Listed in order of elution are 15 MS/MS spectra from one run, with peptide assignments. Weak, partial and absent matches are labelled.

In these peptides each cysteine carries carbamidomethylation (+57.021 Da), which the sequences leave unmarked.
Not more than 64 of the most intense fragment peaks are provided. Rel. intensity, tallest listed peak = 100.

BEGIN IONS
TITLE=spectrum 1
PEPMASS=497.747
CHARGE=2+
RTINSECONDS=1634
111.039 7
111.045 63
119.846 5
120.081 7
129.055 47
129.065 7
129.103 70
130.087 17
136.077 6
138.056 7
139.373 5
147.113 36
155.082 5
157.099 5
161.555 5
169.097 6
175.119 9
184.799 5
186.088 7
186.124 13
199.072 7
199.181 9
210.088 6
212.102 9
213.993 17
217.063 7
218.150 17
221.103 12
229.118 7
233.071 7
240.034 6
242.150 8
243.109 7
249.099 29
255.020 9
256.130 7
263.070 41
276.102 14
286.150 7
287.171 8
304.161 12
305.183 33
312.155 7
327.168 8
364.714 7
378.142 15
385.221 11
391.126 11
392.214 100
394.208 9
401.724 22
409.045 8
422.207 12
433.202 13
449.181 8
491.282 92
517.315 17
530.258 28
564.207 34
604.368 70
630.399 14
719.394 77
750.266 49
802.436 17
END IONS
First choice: GAM[Oxidation]DLVSSAK
ID confidence: near certain
Order not shown by the fragments: G1-A2
Identified fragments:
- 129.065: b2+
- 129.103: y1-H2O+
- 130.087: y1-NH3+
- 147.113: y1+
- 212.102: b3-CH4SO+
- 218.150: y2+
- 276.102: b3+
- 287.171: y3-H2O+
- 305.183: y3+
- 391.126: b4+
- 392.214: y4+
- 491.282: y5+
- 604.368: y6+
- 719.394: y7+
- 802.436: y8-CH4SO+

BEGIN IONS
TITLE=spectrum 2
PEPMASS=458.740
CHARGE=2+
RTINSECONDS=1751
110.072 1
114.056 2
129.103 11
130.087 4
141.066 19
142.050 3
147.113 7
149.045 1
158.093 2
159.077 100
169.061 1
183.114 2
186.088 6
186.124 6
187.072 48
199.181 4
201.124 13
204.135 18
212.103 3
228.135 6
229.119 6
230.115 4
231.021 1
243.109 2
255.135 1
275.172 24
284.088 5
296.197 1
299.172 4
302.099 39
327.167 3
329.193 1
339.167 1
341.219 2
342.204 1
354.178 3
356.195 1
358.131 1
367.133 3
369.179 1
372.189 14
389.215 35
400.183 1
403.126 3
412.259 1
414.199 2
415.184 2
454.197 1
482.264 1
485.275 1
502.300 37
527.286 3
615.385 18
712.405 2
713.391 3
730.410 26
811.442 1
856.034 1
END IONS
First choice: DADLINAGK
ID confidence: near certain
Order not shown by the fragments: D1-A2
Identified fragments:
- 129.103: y1-H2O+
- 130.087: y1-NH3+
- 147.113: y1+
- 158.093: int(NA-CO)
- 159.077: a2+
- 169.061: b2-H2O+
- 186.088: int(NA)
- 186.124: y2-H2O+
- 187.072: b2+
- 201.124: int(DL-CO)
- 204.135: y2+
- 228.135: int(IN)
- 229.119: int(DL)
- 243.109: int(NAG)
- 275.172: y3+
- 284.088: b3-H2O+
- 299.172: int(INA)
- 302.099: b3+
- 341.219: int(LIN)
- 342.204: int(DLI)
- 356.195: int(INAG)
- 372.189: y4-NH3+
- 389.215: y4+
- 412.259: int(LINA)
- 415.184: b4+
- 485.275: y5-NH3+
- 502.300: y5+
- 615.385: y6+
- 712.405: y7-H2O+
- 713.391: y7-NH3+
- 730.410: y7+

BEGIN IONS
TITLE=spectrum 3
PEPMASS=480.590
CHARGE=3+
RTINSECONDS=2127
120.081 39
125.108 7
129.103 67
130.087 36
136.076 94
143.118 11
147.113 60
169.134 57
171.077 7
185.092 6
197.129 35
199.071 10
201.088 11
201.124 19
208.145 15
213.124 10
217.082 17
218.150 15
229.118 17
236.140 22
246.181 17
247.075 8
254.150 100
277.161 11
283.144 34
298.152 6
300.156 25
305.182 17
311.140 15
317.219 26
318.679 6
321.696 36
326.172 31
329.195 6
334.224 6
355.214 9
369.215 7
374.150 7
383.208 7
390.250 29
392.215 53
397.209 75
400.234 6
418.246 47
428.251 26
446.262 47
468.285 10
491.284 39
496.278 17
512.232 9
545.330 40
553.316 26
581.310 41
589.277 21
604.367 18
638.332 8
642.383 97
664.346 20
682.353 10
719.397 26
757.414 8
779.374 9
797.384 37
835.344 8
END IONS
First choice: [Acetyl]-TKFYTDPVEAVK
ID confidence: very likely
Order not shown by the fragments: T1-T5
Identified fragments:
- 120.081: imm(F)
- 129.103: y1-H2O+
- 130.087: y1-NH3+
- 136.076: imm(Y)
- 147.113: y1+
- 246.181: y2+
- 254.150: b2-H2O+
- 300.156: int(VEA)
- 317.219: y3+
- 321.696: y6++
- 326.172: int(PVE)
- 397.209: int(PVEA)
- 428.251: y4-H2O+
- 446.262: y4+
- 496.278: int(PVEAV)
- 545.330: y5+
- 589.277: b10-NH3++
- 642.383: y6+
- 757.414: y7+

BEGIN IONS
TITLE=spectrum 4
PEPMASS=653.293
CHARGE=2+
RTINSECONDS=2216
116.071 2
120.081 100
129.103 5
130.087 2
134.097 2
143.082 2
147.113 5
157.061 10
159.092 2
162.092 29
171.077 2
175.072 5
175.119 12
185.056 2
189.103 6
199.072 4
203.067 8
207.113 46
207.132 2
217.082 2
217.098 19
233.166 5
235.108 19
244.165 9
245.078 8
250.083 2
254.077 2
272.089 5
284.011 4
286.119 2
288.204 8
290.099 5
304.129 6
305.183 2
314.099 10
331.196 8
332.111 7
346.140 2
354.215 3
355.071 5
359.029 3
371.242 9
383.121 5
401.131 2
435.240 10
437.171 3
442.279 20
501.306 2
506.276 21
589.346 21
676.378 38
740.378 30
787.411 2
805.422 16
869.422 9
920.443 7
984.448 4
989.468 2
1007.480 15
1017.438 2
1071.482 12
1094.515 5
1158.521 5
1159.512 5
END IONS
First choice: FSSDESFAM[Oxidation]IR
ID confidence: near certain
Order not shown by the fragments: S6-F7
Identified fragments:
- 120.081: imm(F)
- 157.061: int(SS-H2O)
- 175.072: int(SS)
- 175.119: y1+
- 185.056: int(SD-H2O)
- 199.072: int(ES-H2O)
- 203.067: int(SD)
- 207.113: a2+
- 217.082: int(ES)
- 217.098: b2-H2O+
- 235.108: b2+
- 245.078: int(DE)
- 272.089: int(SSD-H2O)
- 288.204: y2+
- 290.099: int(SSD)
- 304.129: b3-H2O+
- 314.099: int(SDE-H2O)
- 332.111: int(SDE)
- 371.242: y3-CH4SO+
- 435.240: y3+
- 437.171: b4+
- 442.279: y4-CH4SO+
- 506.276: y4+
- 589.346: y5-CH4SO+
- 676.378: y6-CH4SO+
- 740.378: y6+
- 805.422: y7-CH4SO+
- 869.422: y7+
- 984.448: y8+
- 1007.480: y9-CH4SO+
- 1071.482: y9+
- 1094.515: y10-CH4SO+
- 1158.521: y10+

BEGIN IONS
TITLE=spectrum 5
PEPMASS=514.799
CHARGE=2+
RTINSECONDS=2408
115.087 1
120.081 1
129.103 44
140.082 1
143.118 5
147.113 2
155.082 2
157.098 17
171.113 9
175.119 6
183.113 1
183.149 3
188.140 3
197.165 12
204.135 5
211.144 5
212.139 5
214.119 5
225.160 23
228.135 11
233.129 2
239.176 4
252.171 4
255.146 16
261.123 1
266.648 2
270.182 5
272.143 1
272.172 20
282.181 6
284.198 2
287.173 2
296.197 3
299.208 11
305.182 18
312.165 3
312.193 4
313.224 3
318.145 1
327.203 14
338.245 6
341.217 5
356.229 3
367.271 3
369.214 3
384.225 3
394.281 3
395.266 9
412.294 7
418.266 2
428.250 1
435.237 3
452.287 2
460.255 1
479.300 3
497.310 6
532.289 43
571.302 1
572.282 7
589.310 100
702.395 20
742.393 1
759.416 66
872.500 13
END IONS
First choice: GVLGLGPYPR
ID confidence: near certain
Order not shown by the fragments: G1-V2
Identified fragments:
- 129.103: a2+
- 143.118: int(LG-CO)
- 155.082: int(GP)
- 157.098: b2+
- 171.113: int(LG)
- 175.119: y1+
- 228.135: int(GLG)
- 233.129: int(PY-CO)
- 252.171: b3-H2O+
- 255.146: y2-NH3+
- 261.123: int(PY)
- 270.182: b3+
- 272.172: y2+
- 284.198: int(LGL)
- 299.208: a4+
- 318.145: int(GPY)
- 327.203: b4+
- 341.217: int(LGLG)
- 435.237: y3+
- 479.300: b6-H2O+
- 497.310: b6+
- 532.289: y4+
- 572.282: y5-NH3+
- 589.310: y5+
- 702.395: y6+
- 742.393: y7-NH3+
- 759.416: y7+
- 872.500: y8+

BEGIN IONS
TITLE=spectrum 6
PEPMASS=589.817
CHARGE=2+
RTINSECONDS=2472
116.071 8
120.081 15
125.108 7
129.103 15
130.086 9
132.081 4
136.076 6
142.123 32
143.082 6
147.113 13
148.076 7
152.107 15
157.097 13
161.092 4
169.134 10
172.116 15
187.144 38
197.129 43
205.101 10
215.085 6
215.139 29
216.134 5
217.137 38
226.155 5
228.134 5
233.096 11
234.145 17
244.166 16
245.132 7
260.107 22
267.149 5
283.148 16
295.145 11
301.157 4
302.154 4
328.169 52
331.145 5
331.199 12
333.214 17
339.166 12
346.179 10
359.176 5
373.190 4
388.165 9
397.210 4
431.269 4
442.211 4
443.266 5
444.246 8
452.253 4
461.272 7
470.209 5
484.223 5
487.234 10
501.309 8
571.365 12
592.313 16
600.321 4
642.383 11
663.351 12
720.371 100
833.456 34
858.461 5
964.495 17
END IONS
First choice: LTMLGAMQVSK
ID confidence: near certain
Order not shown by the fragments: L1-T2
Identified fragments:
- 129.103: y1-H2O+
- 130.086: y1-NH3+
- 147.113: y1+
- 187.144: a2+
- 197.129: b2-H2O+
- 205.101: int(TM-CO)
- 215.085: int(TM-H2O)
- 215.139: b2+
- 216.134: y2-H2O+
- 217.137: int(ML-CO)
- 228.134: int(QV)
- 233.096: int(TM)
- 234.145: y2+
- 245.132: int(ML)
- 260.107: int(MQ)
- 302.154: int(MLG)
- 328.169: b3-H2O+
- 331.145: int(AMQ)
- 333.214: y3+
- 346.179: b3+
- 359.176: int(MQV)
- 373.190: int(MLGA)
- 388.165: int(GAMQ)
- 443.266: y4-H2O+
- 444.246: y4-NH3+
- 461.272: y4+
- 592.313: y5+
- 663.351: y6+
- 720.371: y7+
- 833.456: y8+
- 964.495: y9+

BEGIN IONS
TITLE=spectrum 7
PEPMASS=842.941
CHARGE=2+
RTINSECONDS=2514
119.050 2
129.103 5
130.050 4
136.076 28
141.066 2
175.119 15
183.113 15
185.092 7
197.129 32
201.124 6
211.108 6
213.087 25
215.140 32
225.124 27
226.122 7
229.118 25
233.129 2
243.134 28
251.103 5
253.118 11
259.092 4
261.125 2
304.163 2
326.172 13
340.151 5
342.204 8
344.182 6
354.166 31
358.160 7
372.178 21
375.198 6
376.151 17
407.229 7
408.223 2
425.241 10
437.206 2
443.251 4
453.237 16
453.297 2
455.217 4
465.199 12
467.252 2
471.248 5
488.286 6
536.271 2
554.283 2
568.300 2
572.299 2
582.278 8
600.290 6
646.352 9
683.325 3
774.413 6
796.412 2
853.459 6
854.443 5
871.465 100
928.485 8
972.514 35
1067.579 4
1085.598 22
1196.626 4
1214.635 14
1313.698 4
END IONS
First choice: ELEVELTPQGTLAER
ID confidence: near certain
Order not shown by the fragments: E1-L2, G10-T11
Identified fragments:
- 175.119: y1+
- 201.124: int(EV-CO)
- 211.108: int(EV-H2O)
- 215.140: a2+
- 225.124: b2-H2O+
- 226.122: int(PQ)
- 229.118: int(EV)
- 243.134: b2+
- 304.163: y2+
- 340.151: int(EVE-H2O)
- 342.204: int(LEV)
- 344.182: a3+
- 354.166: b3-H2O+
- 358.160: int(EVE)
- 372.178: b3+
- 375.198: y3+
- 443.251: a4+
- 453.237: b4-H2O+
- 471.248: b4+
- 488.286: y4+
- 572.299: a5+
- 582.278: b5-H2O+
- 600.290: b5+
- 646.352: y6+
- 774.413: y7+
- 796.412: b7-H2O+
- 853.459: y8-H2O+
- 854.443: y8-NH3+
- 871.465: y8+
- 972.514: y9+
- 1067.579: y10-H2O+
- 1085.598: y10+
- 1196.626: y11-H2O+
- 1214.635: y11+

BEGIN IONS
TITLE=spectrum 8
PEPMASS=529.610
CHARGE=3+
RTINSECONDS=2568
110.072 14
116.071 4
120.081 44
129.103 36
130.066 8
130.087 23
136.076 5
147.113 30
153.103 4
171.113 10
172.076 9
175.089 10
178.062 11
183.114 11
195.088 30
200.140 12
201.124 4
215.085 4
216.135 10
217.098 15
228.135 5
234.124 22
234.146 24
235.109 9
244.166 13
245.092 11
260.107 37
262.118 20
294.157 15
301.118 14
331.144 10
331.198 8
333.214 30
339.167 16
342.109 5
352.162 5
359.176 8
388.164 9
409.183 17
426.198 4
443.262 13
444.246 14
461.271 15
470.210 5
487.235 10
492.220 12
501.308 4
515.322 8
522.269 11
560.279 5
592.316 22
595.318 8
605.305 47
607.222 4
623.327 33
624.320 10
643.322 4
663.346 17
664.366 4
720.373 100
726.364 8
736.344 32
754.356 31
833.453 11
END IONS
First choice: GHVDLTMLGAMQVSK
ID confidence: very likely
Order not shown by the fragments: G1-H2, T6-M7
Identified fragments:
- 110.072: imm(H)
- 129.103: y1-H2O+
- 130.087: y1-NH3+
- 147.113: y1+
- 171.113: int(LG)
- 195.088: b2+
- 200.140: int(QV-CO)
- 216.135: y2-H2O+
- 228.135: int(QV)
- 234.146: y2+
- 260.107: int(MQ)
- 294.157: b3+
- 331.144: int(AMQ)
- 333.214: y3+
- 352.162: int(HVD)
- 359.176: int(MQV)
- 388.164: int(GAMQ)
- 409.183: b4+
- 443.262: y4-H2O+
- 444.246: y4-NH3+
- 461.271: y4+
- 522.269: b5+
- 592.316: y5+
- 605.305: b6-H2O+
- 663.346: y6+
- 720.373: y7+
- 726.364: a7+
- 736.344: b7-H2O+
- 754.356: b7+
- 833.453: y8+

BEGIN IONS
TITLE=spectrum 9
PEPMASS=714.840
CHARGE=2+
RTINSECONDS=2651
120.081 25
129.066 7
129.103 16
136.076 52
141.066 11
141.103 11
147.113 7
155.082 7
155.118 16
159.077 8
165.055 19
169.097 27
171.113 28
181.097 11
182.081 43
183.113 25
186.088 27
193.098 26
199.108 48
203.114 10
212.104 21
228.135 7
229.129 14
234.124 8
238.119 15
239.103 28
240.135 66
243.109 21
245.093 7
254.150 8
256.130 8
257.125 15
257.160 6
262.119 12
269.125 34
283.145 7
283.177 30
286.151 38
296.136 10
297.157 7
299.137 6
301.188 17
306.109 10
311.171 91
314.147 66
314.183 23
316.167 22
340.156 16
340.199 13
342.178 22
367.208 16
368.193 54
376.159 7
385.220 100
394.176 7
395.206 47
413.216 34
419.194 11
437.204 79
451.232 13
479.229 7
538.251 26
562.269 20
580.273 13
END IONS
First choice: AGGAGVPAFYTPTGY
ID confidence: very likely
Order not shown by the fragments: A1-G2, P7-Y10, P12-T13
Identified fragments:
- 120.081: imm(F)
- 129.066: b2+
- 136.076: imm(Y)
- 182.081: y1+
- 186.088: b3+
- 228.135: int(AGV)
- 229.129: a4+
- 238.119: int(PTG-H2O)
- 239.103: y2+
- 243.109: int(GGAG)
- 254.150: int(GVP)
- 256.130: int(PTG)
- 257.125: b4+
- 286.151: a5+
- 296.136: b5-H2O+
- 314.147: b5+
- 316.167: int(PAF)
- 385.220: a6+
- 395.206: b6-H2O+
- 413.216: b6+
- 419.194: y4-H2O+
- 437.204: y4+
- 479.229: int(PAFY)
- 538.251: y5+

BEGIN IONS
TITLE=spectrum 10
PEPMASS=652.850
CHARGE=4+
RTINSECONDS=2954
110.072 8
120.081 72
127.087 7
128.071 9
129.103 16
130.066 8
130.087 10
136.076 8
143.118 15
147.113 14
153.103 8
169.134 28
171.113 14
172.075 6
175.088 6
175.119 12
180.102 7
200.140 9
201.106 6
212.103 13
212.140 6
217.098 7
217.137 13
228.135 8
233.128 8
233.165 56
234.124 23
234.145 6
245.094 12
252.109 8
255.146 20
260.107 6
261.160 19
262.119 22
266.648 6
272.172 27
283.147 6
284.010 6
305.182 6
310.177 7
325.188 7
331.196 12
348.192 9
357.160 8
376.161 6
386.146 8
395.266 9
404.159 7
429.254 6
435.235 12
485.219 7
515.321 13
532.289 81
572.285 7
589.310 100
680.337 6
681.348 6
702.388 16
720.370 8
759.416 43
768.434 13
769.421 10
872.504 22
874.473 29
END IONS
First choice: FISPNITVHLQSENGVLGLGPYPR
ID confidence: very likely
Order not shown by the fragments: F1-I2, P4-L17
Identified fragments:
- 110.072: imm(H)
- 120.081: imm(F)
- 136.076: imm(Y)
- 143.118: int(LG-CO)
- 171.113: int(LG)
- 175.119: y1+
- 200.140: int(NI-CO)
- 212.103: int(PN)
- 228.135: int(NI)
- 233.165: a2+
- 255.146: y2-NH3+
- 261.160: b2+
- 266.648: y4++
- 272.172: y2+
- 325.188: int(PNI)
- 348.192: b3+
- 435.235: y3+
- 532.289: y4+
- 572.285: y5-NH3+
- 589.310: y5+
- 702.388: y6+
- 759.416: y7+

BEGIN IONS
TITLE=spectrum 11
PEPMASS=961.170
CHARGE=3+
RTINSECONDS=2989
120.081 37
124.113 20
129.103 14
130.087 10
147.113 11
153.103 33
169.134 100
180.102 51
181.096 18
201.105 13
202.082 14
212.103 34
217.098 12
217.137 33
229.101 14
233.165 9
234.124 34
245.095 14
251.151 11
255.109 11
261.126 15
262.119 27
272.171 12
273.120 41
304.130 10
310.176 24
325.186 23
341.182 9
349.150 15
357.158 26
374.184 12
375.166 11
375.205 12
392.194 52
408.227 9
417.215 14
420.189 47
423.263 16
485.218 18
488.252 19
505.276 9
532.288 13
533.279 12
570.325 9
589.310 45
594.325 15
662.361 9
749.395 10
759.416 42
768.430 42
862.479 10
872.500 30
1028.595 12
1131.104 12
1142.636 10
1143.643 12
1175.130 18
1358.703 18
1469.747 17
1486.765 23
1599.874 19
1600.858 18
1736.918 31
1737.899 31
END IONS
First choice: ASNFISPNITVHLQSENGVLGLGPYPR selected as M+1
ID confidence: likely
Other contenders: ASNFISPN[Deamidated]ITVHLQSENGVLGLGPYPR [long shot]
Identified fragments under the best match:
- 120.081: imm(F)
- 255.109: b3-H2O+
- 272.171: y2+
- 273.120: b3+
- 325.186: int(PNI)
- 349.150: int(SNF)
- 375.205: int(NFI)
- 392.194: a4+
- 420.189: b4+
- 505.276: a5+
- 532.288: y4+
- 533.279: b5+
- 589.310: y5+
- 662.361: int(PNITVH)
- 759.416: y7+
- 872.500: y8+
- 1028.595: y10+
- 1131.104: y21++
- 1142.636: y11+
- 1143.643: y11+ iso1
- 1175.130: b23++
- 1358.703: y13+
- 1469.747: y14-NH3+
- 1486.765: y14+
- 1599.874: y15+
- 1736.918: y16+

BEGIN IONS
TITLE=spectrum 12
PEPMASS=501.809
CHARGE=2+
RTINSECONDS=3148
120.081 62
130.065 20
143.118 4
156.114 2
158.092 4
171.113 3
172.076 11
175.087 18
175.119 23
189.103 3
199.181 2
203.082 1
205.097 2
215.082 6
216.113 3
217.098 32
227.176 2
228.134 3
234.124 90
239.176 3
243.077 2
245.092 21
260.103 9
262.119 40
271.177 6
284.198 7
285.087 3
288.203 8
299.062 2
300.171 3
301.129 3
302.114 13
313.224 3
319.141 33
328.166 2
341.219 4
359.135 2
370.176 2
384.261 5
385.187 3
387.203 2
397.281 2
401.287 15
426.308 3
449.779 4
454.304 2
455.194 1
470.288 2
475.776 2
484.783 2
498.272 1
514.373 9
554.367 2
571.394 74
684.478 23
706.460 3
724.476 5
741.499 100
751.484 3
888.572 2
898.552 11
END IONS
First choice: NFGLGLLLR
ID confidence: near certain
Order not shown by the fragments: none
Identified fragments:
- 120.081: imm(F)
- 143.118: int(GL-CO)
- 158.092: y1-NH3+
- 171.113: int(GL)
- 175.119: y1+
- 199.181: int(LL-CO)
- 205.097: int(FG)
- 227.176: int(LL)
- 228.134: int(GLG)
- 234.124: a2+
- 245.092: b2-NH3+
- 262.119: b2+
- 271.177: y2-NH3+
- 284.198: int(LGL)
- 288.203: y2+
- 301.129: b3-H2O+
- 302.114: b3-NH3+
- 319.141: b3+
- 341.219: int(GLGL)
- 384.261: y3-NH3+
- 397.281: int(LGLL)
- 401.287: y3+
- 514.373: y4+
- 554.367: y5-NH3+
- 571.394: y5+
- 684.478: y6+
- 724.476: y7-NH3+
- 741.499: y7+
- 888.572: y8+

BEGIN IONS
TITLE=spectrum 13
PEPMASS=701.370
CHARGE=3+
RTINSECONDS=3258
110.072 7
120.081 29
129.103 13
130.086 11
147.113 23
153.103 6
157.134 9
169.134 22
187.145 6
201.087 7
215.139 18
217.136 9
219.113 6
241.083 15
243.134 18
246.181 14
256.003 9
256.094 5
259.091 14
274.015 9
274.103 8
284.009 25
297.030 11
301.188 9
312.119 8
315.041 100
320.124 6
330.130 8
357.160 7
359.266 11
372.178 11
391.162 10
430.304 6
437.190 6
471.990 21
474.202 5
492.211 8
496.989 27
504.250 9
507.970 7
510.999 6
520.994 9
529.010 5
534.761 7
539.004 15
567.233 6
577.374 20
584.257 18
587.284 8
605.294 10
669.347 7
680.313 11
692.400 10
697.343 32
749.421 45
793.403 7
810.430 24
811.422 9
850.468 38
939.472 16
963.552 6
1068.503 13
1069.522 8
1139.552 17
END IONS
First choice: NGQHFILEEAITGDFALVK
ID confidence: near certain
Order not shown by the fragments: N1-H4
Identified fragments:
- 110.072: imm(H)
- 120.081: imm(F)
- 129.103: y1-H2O+
- 130.086: y1-NH3+
- 147.113: y1+
- 187.145: int(IT-CO)
- 201.087: int(EA)
- 215.139: int(IT)
- 219.113: int(FA)
- 241.083: int(EE-H2O)
- 243.134: int(LE)
- 246.181: y2+
- 256.094: int(TGD-H2O)
- 259.091: int(EE)
- 274.103: int(TGD)
- 312.119: int(EEA-H2O)
- 320.124: int(GDF)
- 330.130: int(EEA)
- 359.266: y3+
- 372.178: int(LEE)
- 391.162: int(GDFA)
- 430.304: y4+
- 437.190: b4+
- 534.761: b9++
- 567.233: b5-NH3+
- 577.374: y5+
- 584.257: b5+
- 669.347: a6+
- 680.313: b6-NH3+
- 692.400: y6+
- 697.343: b6+
- 749.421: y7+
- 793.403: b7-NH3+
- 810.430: b7+
- 850.468: y8+
- 939.472: b8+
- 963.552: y9+
- 1068.503: b9+
- 1139.552: b10+

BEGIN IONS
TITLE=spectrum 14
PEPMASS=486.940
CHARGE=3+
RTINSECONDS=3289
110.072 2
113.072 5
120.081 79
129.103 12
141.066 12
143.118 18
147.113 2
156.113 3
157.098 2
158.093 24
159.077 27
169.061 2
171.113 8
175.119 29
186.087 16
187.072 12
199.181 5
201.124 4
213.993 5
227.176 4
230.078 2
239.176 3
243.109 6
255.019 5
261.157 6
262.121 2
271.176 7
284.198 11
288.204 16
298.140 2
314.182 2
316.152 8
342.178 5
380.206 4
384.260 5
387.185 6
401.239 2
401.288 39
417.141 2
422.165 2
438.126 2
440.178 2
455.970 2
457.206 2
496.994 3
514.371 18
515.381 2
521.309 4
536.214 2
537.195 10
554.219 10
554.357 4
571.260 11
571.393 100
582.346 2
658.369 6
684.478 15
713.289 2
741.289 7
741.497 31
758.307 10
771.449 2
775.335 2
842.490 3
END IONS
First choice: NAGVDNFGLGLLLR
ID confidence: near certain
Order not shown by the fragments: N1-A2, N6-F7
Identified fragments:
- 120.081: imm(F)
- 129.103: int(GV-CO)
- 143.118: int(GL-CO)
- 157.098: int(GV)
- 158.093: a2+
- 169.061: b2-NH3+
- 171.113: int(GL)
- 175.119: y1+
- 186.087: b2+
- 199.181: int(LL-CO)
- 227.176: int(LL)
- 230.078: int(DN)
- 243.109: b3+
- 262.121: int(NF)
- 271.176: y2-NH3+
- 284.198: int(LGL)
- 288.204: y2+
- 314.182: a4+
- 342.178: b4+
- 384.260: y3-NH3+
- 401.288: y3+
- 440.178: b5-NH3+
- 457.206: b5+
- 514.371: y4+
- 554.219: b6-NH3+
- 571.393: y5+
- 684.478: y6+
- 741.497: y7+
- 758.307: b8-NH3+
- 775.335: b8+

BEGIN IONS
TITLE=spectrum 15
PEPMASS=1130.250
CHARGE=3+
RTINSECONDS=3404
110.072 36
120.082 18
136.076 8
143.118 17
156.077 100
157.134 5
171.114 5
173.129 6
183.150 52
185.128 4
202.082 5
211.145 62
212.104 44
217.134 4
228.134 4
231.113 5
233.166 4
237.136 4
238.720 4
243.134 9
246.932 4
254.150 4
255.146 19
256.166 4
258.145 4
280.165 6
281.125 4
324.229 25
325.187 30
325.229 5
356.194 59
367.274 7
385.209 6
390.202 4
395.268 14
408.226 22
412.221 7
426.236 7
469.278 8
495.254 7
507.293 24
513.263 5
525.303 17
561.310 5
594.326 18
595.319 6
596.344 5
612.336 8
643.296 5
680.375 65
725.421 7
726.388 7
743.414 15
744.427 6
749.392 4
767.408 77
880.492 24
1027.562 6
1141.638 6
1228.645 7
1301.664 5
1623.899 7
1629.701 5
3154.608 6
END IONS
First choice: AALEFEDGMYANLGIGIPLLASNFISPNITVH selected as M+1
ID confidence: very likely
Order not shown by the fragments: A1-L3, F5-A21, S22-N23, P27-N28
Identified fragments:
- 110.072: imm(H)
- 120.082: imm(F)
- 136.076: imm(Y)
- 143.118: int(LG-CO)
- 156.077: y1+
- 157.134: int(AL-CO)
- 171.114: int(LG)
- 183.150: int(IP-CO)
- 185.128: int(AL)
- 202.082: int(SN)
- 211.145: int(IP)
- 212.104: int(PN)
- 228.134: int(NL)
- 237.136: y2-H2O+
- 243.134: int(LE)
- 255.146: y2+
- 256.166: b3+
- 324.229: int(IPL)
- 325.187: int(PNI)
- 356.194: y3+
- 385.209: b4+
- 390.202: int(LEF)
- 395.268: int(PLLA)
- 412.221: int(ISPN)
- 426.236: int(PNIT)
- 469.278: y4+
- 525.303: int(PNITV)
- 596.344: int(PLLASN)
- 680.375: y6+
- 749.392: y7-H2O+
- 767.408: y7+
- 880.492: y8+
- 1027.562: y9+
- 1228.645: y11+

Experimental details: Sample species: Homo sapiens. Fragmentation technique: HCD.